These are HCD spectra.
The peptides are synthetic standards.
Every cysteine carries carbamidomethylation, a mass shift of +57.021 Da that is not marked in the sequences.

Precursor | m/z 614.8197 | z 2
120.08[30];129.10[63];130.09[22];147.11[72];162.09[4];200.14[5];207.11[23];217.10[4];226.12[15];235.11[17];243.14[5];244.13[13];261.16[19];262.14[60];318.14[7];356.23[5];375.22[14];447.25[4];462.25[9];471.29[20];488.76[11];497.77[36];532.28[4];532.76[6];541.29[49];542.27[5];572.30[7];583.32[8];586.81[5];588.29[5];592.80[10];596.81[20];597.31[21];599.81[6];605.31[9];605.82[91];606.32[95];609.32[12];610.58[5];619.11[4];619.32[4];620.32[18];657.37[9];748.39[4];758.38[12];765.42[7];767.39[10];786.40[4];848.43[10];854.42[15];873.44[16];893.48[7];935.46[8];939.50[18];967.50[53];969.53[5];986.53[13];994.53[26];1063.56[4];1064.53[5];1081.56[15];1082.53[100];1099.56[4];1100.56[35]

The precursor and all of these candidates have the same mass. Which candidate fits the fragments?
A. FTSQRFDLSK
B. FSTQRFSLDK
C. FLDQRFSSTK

(B)
The number of matched b and y ions is 11 for A, 18 for B and 5 for C.

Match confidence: firm, 99%
Fragment matches:
  120.08 immonium F
  129.10 y1-H2O
  130.09 y1-NH3
  147.11 y1
  207.11 a2
  217.10 b2-H2O
  235.11 b2
  244.13 y2-H2O
  262.14 y2
  318.14 b3-H2O
  375.22 y3
  447.25 y7++
  462.25 y4
  488.76 y8-H2O++
  497.77 y8++
  532.28 y9-H2O++
  532.76 b9-H2O++
  541.29 y9++
  605.82 precursor-H2O++
  606.32 precursor-H2O++ M+1
  609.32 y5
  620.32 b5
  765.42 y6
  767.39 b6
  854.42 b7
  893.48 y7
  939.50 a8
  967.50 b8
  994.53 y8
  1063.56 y9-H2O
  1081.56 y9
  1082.53 b9
Probable co-eluting peptide: KNISEWPINK (2+, m/z 614.84): b2 243.14, y2 261.16, b3 356.23, y4 471.29, b5 572.30, y5 657.37, b6 758.38, y8 986.53